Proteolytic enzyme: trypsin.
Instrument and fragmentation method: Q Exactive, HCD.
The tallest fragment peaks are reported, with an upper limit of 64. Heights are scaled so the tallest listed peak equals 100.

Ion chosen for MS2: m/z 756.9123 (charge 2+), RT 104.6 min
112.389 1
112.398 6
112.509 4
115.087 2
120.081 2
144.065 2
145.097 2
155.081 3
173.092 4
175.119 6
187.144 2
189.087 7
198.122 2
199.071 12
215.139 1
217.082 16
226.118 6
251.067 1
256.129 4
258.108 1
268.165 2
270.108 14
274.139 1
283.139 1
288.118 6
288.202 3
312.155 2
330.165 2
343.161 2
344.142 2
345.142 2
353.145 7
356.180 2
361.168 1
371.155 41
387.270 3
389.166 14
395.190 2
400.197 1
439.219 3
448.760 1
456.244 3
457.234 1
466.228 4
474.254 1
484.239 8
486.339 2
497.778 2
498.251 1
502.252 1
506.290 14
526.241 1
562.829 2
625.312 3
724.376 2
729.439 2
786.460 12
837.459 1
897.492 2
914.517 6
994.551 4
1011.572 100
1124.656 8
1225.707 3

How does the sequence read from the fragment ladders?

Charge 2+ and m/z 756.9123 put the neutral mass of the precursor at 1511.810 Da.

y series, C-terminal end first, starting from the mass of water plus a proton (19.018):
y1 175.119: +156.101 = R
y2 288.202: +113.083 = L/I
y3 387.270: +99.068 = V
y4 486.339: +99.069 = V
y6 729.439: +243.100 = a gap that could be D + Q, or E + N, or G + W
y7 786.460: +57.021 = G
y8 914.517: +128.057 = Q
y9 1011.572: +97.055 = P
y10 1124.656: +113.084 = L/I
y11 1225.707: +101.051 = T
Last y ion to MH+: 287.11 = a gap that could be T + W

b ions, from the N-terminus, starting at a proton (1.007):
b2 217.082: +216.075 = a gap that could be D + T, or E + S
b3 288.118: +71.036 = A
b4 389.166: +101.048 = T
b5 502.252: +113.086 = L/I

So far the sequence reads [gap 216.075]ATLPQG[gap 243.100]VVLR, with masses in place of the unread parts. Each L may be isoleucine.

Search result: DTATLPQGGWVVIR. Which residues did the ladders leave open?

DT accounts for the 216.075 gap (calc. 216.075).
GW accounts for the 243.100 gap (calc. 243.101).
Whole peptide: calculated 1511.810 Da, measured 1511.810.

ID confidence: 0.99
Interpreted peaks:
int TA-CO: 145.10
int TA-H2O: 155.08
int TA: 173.09
y1+: 175.12
int TL-CO: 187.14
a2+: 189.09
int PQ-CO: 198.12
b2-H2O+: 199.07
int TL: 215.14
b2+: 217.08
int PQ: 226.12
int TAT-H2O: 256.13
b3-H2O+: 270.11
int TAT: 274.14
int PQG: 283.14
b3+: 288.12
y2+: 288.20
a4+: 361.17
b4-H2O+: 371.16
y3+: 387.27
b4+: 389.17
int GGWV: 400.20
a5+: 474.25
b5-H2O+: 484.24
y4+: 486.34
y9-NH3++: 497.78
b5+: 502.25
y9++: 506.29
int PQGGW: 526.24
y10++: 562.83
int PQGGWV: 625.31
y6+: 729.44
y7+: 786.46
y8-NH3+: 897.49
y8+: 914.52
y9-NH3+: 994.55
y9+: 1011.57
y10+: 1124.66
y11+: 1225.71